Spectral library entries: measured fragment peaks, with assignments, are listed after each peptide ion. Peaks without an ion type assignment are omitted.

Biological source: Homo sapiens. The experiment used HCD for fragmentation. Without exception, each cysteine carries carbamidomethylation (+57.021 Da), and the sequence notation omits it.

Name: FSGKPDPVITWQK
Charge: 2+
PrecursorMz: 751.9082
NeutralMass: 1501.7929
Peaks
101.072 / 4 imm. Q
120.082 / 14 imm. F
129.103 / 100 y1-H2O
130.087 / 5 y1-NH3
147.114 / 8 y1
159.093 / 20 imm. W
169.135 / 3 PV-CO internal
186.125 / 79 GK internal
197.130 / 6 PV internal
207.114 / 9 a2
213.088 / 6 PD internal
217.098 / 4 b2-H2O
235.109 / 5 b2
257.162 / 10 y2-H2O
258.146 / 14 y2-NH3
260.141 / 4 TW-CO internal
273.157 / 20 SGK internal
274.120 / 8 b3-H2O
275.173 / 10 y2
288.136 / 7 TW internal
310.141 / 3 PDP internal
310.214 / 7 PVI internal
315.147 / 5 WQ internal
402.216 / 5 b4-H2O
409.210 / 18 PDPV internal
411.262 / 5 PVIT internal
416.195 / 3 TWQ internal
420.227 / 7 b4
436.257 / 2 y7^2
461.253 / 13 y3
522.295 / 10 PDPVI internal
562.301 / 27 y4
597.341 / 3 y10-H2O^2
623.344 / 8 PDPVIT internal
632.307 / 9 b6
675.387 / 13 y5
725.404 / 3 PVITWQ internal
828.431 / 8 b8
871.510 / 35 y7
941.515 / 7 b9
986.537 / 5 y8
1024.555 / 4 b10-H2O
1042.563 / 5 b10
1065.581 / 2 y9-H2O
1066.568 / 3 y9-NH3
1083.590 / 45 y9
//
How sure: 0.99

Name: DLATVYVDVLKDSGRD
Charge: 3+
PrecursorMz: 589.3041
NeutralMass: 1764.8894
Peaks
136.075 / 20 imm. Y
145.096 / 2 AT-CO internal
173.092 / 4 AT internal
201.123 / 100 a2
215.102 / 3 VD internal
229.118 / 42 b2
235.143 / 24 VY-CO internal
263.138 / 12 VY internal
272.159 / 3 a3
300.154 / 10 b3
314.169 / 3 VDV internal
339.164 / 2 y6^2
364.185 / 5 TVY internal
378.164 / 10 YVD internal
383.191 / 10 b4-H2O
395.705 / 3 y7^2
401.199 / 3 b4
434.197 / 18 y4
445.240 / 2 y8^2
477.232 / 5 VYVD internal
482.259 / 5 b5-H2O
502.750 / 2 y9^2
552.285 / 3 y10^2
677.318 / 26 y6
744.388 / 2 b7-H2O
790.402 / 29 y7
889.470 / 15 y8
958.489 / 2 b9-H2O
987.473 / 2 y9-NH3
1004.497 / 44 y9
1103.565 / 23 y10
1266.625 / 16 y11
//
How sure: 0.99

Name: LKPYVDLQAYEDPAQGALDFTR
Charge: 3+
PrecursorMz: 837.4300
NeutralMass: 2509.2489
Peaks
136.077 / 22 imm. Y
141.102 / 5 PA-CO internal
169.098 / 4 PA internal
175.120 / 7 y1
207.115 / 3 AY-CO internal
235.107 / 3 AY internal
242.151 / 3 LQ internal
242.187 / 15 b2
261.124 / 7 y4-NH3^2
276.168 / 4 y2
284.124 / 3 DPA internal
297.158 / 22 PAQ internal
408.142 / 13 YED internal
423.238 / 28 y3
475.217 / 11 PYVD internal
538.268 / 32 y4
651.345 / 22 y5
722.386 / 12 y6
779.407 / 100 y7
890.440 / 17 y8-NH3
907.464 / 34 y8
957.550 / 6 b8
978.505 / 17 y9
1028.586 / 17 b9
1075.558 / 58 y10
1190.587 / 12 y11
1435.717 / 19 b12
//
How sure: 0.99